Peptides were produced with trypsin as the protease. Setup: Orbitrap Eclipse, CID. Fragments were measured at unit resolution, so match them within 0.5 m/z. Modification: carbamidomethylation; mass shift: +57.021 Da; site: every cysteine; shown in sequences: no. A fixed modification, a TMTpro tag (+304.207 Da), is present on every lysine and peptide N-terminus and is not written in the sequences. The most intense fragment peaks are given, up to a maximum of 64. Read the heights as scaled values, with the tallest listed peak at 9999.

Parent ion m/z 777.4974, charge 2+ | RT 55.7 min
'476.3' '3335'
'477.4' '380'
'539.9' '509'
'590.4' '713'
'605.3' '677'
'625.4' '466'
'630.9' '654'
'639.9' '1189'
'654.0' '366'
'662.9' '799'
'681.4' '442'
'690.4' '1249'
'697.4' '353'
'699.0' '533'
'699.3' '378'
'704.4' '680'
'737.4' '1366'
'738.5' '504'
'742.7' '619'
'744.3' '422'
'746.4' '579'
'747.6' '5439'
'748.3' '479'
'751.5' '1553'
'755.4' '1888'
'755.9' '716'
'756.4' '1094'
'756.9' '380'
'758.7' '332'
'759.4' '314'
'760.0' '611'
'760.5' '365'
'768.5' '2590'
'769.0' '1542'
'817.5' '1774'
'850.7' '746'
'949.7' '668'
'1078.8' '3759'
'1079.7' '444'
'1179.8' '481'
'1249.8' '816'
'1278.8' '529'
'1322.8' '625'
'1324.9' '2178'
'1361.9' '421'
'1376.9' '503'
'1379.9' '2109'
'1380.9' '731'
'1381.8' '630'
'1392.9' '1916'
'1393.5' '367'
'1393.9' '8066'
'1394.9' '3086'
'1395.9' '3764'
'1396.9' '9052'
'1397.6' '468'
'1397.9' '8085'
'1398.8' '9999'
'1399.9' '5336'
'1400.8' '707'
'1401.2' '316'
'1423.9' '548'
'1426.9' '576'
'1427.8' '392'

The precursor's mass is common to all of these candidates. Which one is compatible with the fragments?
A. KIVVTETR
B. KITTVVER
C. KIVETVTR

Option C, KIVETVTR. The b and y ion matches total 10 for A, 6 for B and 15 for C.

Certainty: high
Fragment annotation:
- y4, 476.3
- y4 isotope, 477.4
- y5, 605.3
- b6++, 639.9
- b7++, 690.4
- y6, 704.4
- b1, 737.4
- b1 isotope, 738.5
- parent-H2O++, 768.5
- y7, 817.5
- b2, 850.7
- b3, 949.7
- b4, 1078.8
- b4 isotope, 1079.7
- b5, 1179.8
- b6, 1278.8
- b7-H2O, 1361.9
- b7, 1379.9
- b7 isotope, 1380.9